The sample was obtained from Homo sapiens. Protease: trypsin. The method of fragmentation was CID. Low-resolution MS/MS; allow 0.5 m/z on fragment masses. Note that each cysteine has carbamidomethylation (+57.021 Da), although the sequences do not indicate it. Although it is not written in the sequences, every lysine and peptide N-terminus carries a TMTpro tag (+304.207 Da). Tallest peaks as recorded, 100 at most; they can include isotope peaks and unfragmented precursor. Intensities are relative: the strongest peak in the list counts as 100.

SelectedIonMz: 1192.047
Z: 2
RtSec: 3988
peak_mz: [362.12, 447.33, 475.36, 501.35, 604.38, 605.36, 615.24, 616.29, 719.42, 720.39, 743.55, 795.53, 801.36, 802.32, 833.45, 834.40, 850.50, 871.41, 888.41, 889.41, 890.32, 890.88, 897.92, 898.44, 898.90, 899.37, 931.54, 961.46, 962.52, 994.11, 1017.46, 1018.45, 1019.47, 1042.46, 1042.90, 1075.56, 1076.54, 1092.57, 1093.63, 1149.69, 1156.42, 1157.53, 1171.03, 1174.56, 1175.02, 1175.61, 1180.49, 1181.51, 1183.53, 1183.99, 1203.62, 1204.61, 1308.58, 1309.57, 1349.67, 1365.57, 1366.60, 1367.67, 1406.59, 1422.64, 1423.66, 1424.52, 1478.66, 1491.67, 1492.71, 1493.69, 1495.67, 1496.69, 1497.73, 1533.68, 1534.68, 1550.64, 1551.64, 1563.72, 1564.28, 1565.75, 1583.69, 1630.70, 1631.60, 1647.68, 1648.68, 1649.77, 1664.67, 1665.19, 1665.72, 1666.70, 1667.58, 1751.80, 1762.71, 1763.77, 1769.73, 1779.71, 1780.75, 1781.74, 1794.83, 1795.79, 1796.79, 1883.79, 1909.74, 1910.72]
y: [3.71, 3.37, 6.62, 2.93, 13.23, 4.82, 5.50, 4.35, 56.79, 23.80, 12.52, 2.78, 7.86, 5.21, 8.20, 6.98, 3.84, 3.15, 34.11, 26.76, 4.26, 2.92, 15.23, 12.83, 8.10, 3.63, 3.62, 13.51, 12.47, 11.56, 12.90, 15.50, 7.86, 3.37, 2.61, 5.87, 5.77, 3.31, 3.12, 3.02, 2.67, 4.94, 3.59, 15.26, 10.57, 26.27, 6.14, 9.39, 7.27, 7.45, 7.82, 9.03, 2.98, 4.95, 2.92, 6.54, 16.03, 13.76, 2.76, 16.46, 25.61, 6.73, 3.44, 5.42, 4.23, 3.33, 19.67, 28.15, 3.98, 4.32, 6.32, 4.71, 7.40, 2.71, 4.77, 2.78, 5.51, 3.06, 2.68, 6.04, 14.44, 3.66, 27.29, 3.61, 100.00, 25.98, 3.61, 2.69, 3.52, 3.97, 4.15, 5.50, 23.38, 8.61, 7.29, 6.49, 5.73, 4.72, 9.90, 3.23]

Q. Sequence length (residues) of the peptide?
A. It has 17 residues.

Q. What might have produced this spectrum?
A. {"GLEDNQGGQYESWNYYR": "99%"}

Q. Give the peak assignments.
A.
b1 362.12
a2 447.33
b2 475.36
y3 501.35
b3 604.38
b3 13C 605.36
y4 615.24
b4 719.42
b4 13C 720.39
y5 801.36
y5 13C 802.32
b5 833.45
y6-NH3 871.41
y6 888.41
b6 961.46
y7 1017.46
b7 1018.45
b7 13C 1019.47
b8 1075.56
a9 1175.61
y8 1180.49
b9 1203.62
y9 1308.58
b10-NH3 1349.67
y10 1365.57
b10 1366.60
b10 13C 1367.67
y11 1422.64
b11-NH3 1478.66
b11 1495.67
y12-NH3 1533.68
y12 1550.64
b12-NH3 1565.75
y13-NH3 1647.68
y13 1664.67
b13-NH3 1751.80
y14-NH3 1762.71
y14-NH3 13C 1763.77
y14 1779.71

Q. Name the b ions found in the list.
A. b1, b2, b3, b4, b5, b6, b7, b8, b9, b10 and b11.

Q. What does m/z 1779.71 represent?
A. mz=1779.71; ion=y14; description=the last 14 residues (DNQGGQYESWNYYR), charge 1+

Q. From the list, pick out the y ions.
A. y3, y4, y5, y6, y7, y8, y9, y10, y11, y12, y13 and y14.